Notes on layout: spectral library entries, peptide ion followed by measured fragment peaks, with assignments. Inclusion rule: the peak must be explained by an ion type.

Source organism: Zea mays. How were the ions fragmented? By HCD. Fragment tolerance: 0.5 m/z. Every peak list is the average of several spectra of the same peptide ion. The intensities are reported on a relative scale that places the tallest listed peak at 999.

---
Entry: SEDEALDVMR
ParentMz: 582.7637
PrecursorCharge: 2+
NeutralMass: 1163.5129
Mz: [157.1, 175.1, 189.0, 199.0, 217.0, 289.0, 306.1, 314.0, 332.1, 405.2, 406.1, 443.0, 461.1, 503.2, 514.2, 520.2, 521.1, 616.3, 633.3, 634.3, 704.4, 705.4, 815.4, 833.4, 834.4, 930.3, 948.4, 949.4, 1059.5]
relInt: [75, 292, 859, 131, 673, 92, 129, 79, 230, 478, 84, 67, 55, 53, 58, 470, 85, 50, 521, 175, 702, 245, 102, 358, 155, 65, 999, 542, 50]
label: ["y1-H2O", "y1", "a2", "b2-H2O", "b2", "y2-NH3", "y2", "b3-H2O", "b3", "y3", "y3 isotope", "b4-H2O", "b4", "y4-NH3", "b5-H2O", "y4", "y4 isotope", "y5-NH3", "y5", "y5 isotope", "y6", "y6 isotope", "y7-H2O", "y7", "y7 isotope", "y8-H2O", "y8", "y8 isotope", "y9-H2O"]
Probability correct: 0.99

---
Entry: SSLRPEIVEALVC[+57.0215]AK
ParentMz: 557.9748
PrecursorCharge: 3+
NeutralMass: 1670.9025
Mz: [444.3, 590.4, 591.5, 642.5, 670.5, 749.7, 772.5, 783.5, 790.5, 791.5, 854.6, 882.6, 883.6, 889.6, 983.6, 1011.6]
relInt: [164, 326, 63, 102, 852, 95, 119, 999, 491, 112, 154, 349, 92, 79, 50, 194]
label: ["b4", "y5", "y5 isotope", "a6", "b6", "y13++", "y7-H2O", "b7", "y7", "y7 isotope", "a8", "b8", "b8 isotope", "y8", "a9", "b9"]
Probability correct: 0.99